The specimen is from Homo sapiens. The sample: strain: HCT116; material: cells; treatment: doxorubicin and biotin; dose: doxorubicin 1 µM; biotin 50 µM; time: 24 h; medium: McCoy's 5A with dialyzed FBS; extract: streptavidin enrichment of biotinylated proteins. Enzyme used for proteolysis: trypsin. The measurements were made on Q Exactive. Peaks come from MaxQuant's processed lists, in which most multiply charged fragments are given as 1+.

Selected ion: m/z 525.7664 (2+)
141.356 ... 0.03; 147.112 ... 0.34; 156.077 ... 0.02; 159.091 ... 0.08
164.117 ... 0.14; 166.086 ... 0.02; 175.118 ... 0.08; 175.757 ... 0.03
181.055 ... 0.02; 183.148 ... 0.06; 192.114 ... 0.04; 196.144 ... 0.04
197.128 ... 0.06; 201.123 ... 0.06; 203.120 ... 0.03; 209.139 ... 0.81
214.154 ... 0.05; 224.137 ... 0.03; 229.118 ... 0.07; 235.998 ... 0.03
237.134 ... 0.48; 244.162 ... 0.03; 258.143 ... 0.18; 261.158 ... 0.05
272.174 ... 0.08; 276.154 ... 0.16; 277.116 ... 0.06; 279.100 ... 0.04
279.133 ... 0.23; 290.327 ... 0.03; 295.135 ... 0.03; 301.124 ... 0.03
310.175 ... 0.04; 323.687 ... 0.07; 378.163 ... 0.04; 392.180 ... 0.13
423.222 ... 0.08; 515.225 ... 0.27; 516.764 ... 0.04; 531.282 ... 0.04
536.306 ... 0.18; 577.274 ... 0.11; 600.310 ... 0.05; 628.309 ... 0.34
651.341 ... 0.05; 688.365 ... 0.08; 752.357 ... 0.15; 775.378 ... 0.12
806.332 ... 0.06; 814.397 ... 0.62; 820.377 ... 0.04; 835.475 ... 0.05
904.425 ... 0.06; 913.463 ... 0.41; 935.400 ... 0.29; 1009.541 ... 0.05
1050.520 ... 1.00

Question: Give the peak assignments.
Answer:
| m/z | ion |
|---|---|
| 147.11 | y1+ |
| 201.12 | internal-DL-CO |
| 209.14 | a2+ |
| 229.12 | internal-DL |
| 237.13 | b2+ |
| 258.14 | y2-H2O+ |
| 261.16 | internal-LF |
| 276.15 | y2+ |
| 277.12 | internal-FE |
| 378.16 | internal-VYD |
| 392.18 | internal-YDL |
| 423.22 | y3+ |
| 515.23 | b4+ |
| 516.76 | precursor-H2O++ |
| 536.31 | y4+ |
| 600.31 | a5+ |
| 628.31 | b5+ |
| 651.34 | y5+ |
| 775.38 | b6+ |
| 814.40 | y6+ |
| 904.43 | b7+ |
| 913.46 | y7+ |
| 1050.52 | precursor+ |

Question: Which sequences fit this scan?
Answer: HVYDLFEK (0.99)